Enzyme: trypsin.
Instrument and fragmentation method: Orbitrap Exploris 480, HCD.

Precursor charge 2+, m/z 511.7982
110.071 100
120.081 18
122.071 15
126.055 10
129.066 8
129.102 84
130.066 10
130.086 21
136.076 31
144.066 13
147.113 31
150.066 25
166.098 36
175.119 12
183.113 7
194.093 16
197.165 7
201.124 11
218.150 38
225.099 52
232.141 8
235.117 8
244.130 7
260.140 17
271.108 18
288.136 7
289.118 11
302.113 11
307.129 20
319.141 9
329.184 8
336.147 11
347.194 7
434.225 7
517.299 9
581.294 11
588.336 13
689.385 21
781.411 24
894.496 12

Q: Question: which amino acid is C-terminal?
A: Lysine, symbol K.

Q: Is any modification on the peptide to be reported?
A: No, none.

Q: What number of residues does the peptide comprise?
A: Peptide length = 9 residues.

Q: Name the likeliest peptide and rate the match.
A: KLTVFTDAK
Confidence in the match: 0.99

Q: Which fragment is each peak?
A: 120.081 [imm(F)]; 129.102 [y1-H2O]; 130.086 [y1-NH3]; 147.113 [y1]; 201.124 [y2-NH3]; 218.150 [y2]; 434.225 [y4]; 581.294 [y5]; 781.411 [y7]; 894.496 [y8]

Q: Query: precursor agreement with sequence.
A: Theoretical m/z = 511.7977, thus error = +1.0 ppm.